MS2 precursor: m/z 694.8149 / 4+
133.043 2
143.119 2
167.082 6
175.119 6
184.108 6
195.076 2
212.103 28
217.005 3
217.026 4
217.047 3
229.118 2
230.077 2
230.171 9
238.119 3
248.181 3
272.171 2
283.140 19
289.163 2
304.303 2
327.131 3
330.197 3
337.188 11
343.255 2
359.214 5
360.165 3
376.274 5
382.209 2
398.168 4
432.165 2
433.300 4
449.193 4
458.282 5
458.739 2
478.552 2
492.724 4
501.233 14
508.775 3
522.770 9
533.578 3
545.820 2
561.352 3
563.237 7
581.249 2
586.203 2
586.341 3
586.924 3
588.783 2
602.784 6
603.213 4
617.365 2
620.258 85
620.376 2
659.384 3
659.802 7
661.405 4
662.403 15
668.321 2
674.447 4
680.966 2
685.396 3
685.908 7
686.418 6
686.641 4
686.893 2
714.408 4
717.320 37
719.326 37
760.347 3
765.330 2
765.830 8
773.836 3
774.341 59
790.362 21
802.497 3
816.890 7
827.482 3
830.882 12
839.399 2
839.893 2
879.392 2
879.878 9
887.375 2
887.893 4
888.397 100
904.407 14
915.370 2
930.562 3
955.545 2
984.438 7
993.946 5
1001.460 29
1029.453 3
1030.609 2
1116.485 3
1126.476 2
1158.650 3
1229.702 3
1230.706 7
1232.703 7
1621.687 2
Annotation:
- 175.119: y1 +R
- 289.163: y2 +N
- 449.193: y3 +C[Carbamidomethyl]
- 563.237: y4 +N
- 620.258: y5 +G
- 719.326: y6 +V
- 360.165: y6^2
- 790.362: y7 +A
- 904.407: y8 +N
- 1001.460: y9 +P
- 501.233: y9^2
- 1116.485: y10 +D
- 343.255: b1 +[TMT6plex]-L
- 659.384: b3 +C[Carbamidomethyl]R
- 330.197: b3^2
- 458.739: b5^2 +PC[Carbamidomethyl]
- 522.770: b6^2 +Q
- 602.784: b7^2 +C[Carbamidomethyl]
- 659.802: b8^2 +N
- 717.320: b9^2 +D
- 774.341: b10^2 +N
- 830.882: b11^2 +I
- 888.397: b12^2 +D
- 993.946: b14^2 +PN
- 1029.453: b15^2 +A
- 432.165: y3-NH3
- 887.375: y8-NH3
- 984.438: y9-NH3
- 492.724: y9-NH3^2
- 765.330: b10-H2O^2
- 765.830: b10-NH3^2
- 879.392: b12-H2O^2
- 879.878: b12-NH3^2
- 184.108: internal PN-CO
- 212.103: internal PN
- 229.118: internal ID
- 230.077: internal ND
- 283.140: internal PNA
- 327.131: internal DPN
- 382.209: internal PNAV
- 398.168: internal DPNA
- 133.043: immonium C(cam)
- 230.171: tag ion
Peptide call: [TMT6plex]-LC[Carbamidomethyl]RPC[Carbamidomethyl]QC[Carbamidomethyl]NDNIDPNAVGNC[Carbamidomethyl]NR
Confidence: 99%
Formula: C105[13C]4H179N38[15N]O38S4 | Error: +1.6 ppm | Matched intensity: 74% | Backbone bonds with an ion: 18 of 20 | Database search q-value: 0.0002 | Species: Rattus norvegicus
Probable second peptide in the scan: [TMT6plex]-EVQQLQGK[TMT6plex] [z=2] - y1 376.274, y2 433.300, b2 458.282, b3 586.341, y5 802.497, b5 827.482, y6 930.562, b6 955.545

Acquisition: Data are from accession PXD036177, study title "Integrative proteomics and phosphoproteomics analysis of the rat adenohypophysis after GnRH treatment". Sample: Rattus norvegicus. Sample conditions: material: adenohypophysis; multiplexed conditions: negative control and GnRH (gonadorelin) treated. Digestion protease: trypsin. Acquisition details: instrument Q Exactive HF, fragmentation HCD.